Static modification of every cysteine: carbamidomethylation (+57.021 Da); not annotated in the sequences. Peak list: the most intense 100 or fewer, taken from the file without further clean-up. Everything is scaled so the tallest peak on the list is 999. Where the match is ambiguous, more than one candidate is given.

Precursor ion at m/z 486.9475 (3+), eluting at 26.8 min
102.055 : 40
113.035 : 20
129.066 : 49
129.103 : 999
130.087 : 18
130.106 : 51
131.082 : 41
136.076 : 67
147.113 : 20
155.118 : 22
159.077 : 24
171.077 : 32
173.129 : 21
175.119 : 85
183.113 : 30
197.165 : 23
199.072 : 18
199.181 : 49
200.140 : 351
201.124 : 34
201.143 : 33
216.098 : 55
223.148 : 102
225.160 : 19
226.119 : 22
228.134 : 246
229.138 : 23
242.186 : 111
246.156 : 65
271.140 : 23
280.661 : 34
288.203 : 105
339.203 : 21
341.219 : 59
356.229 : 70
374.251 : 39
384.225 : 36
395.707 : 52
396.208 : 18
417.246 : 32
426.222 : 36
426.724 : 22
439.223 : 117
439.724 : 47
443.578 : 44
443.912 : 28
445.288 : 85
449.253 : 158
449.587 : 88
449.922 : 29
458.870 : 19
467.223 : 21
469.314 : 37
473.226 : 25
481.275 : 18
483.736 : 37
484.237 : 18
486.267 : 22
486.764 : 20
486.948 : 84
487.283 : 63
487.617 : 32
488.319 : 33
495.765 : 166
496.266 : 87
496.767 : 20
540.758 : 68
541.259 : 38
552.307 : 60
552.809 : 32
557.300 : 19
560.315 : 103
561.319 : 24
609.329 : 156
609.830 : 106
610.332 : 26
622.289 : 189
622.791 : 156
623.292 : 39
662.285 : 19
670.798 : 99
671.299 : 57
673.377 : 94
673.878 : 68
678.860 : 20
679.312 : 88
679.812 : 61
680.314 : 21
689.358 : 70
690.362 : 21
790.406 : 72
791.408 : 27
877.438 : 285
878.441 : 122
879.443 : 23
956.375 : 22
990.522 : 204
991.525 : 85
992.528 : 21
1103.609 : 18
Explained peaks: 175.119 y1; 246.156 y2; 374.251 y3; 445.288 y4; 223.148 y4(2+); 560.315 y5; 280.661 y5(2+); 689.358 y6; 790.406 y7; 395.707 y7(2+); 877.438 y8; 439.223 y8(2+); 990.522 y9; 495.765 y9(2+); 1103.609 y10; 552.307 y10(2+); 609.329 y11(2+); 673.377 y12(2+); 449.253 y12(3+); 242.186 b2; 356.229 b3; 469.314 b4; 225.160 b2-NH3; 339.203 b3-NH3; 481.275 parent-NH3(3+); 486.948 parent(3+); 341.219 internal-NII; 102.055 imm. E; 396.208 y7(2+) 13C; 439.724 y8(2+) 13C; 449.587 y12(3+) 13C; 449.922 y12(3+) 13C2; 487.283 parent(3+) 13C; 487.617 parent(3+) 13C2; 496.266 y9(2+) 13C; 496.767 y9(2+) 13C2; 552.809 y10(2+) 13C; 561.319 y5 13C; 609.830 y11(2+) 13C; 610.332 y11(2+) 13C2; 673.878 y12(2+) 13C; 690.362 y6 13C; 791.408 y7 13C; 878.441 y8 13C; 879.443 y8 13C2; 991.525 y9 13C; 992.528 y9 13C2
Proposed peptides:
1. IKNIISTEDAKAR: confident, 99%
PTMs: none | Elemental formula: C62H111N19O21 | Bond coverage: 12 of 12 | Species: Homo sapiens | Residues the ladder does not order: none

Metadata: Material from Homo sapiens was analysed. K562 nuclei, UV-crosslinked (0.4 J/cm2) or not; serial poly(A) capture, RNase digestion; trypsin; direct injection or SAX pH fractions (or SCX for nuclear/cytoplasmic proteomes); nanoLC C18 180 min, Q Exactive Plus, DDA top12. Experimental condition: strain: K562; material: cytoplasmic fraction; extract: total protein; method: nanoLC-MS/MS Q Exactive Plus, data-dependent. Proteins were cut into peptides with trypsin. The spectra were recorded with HCD fragmentation.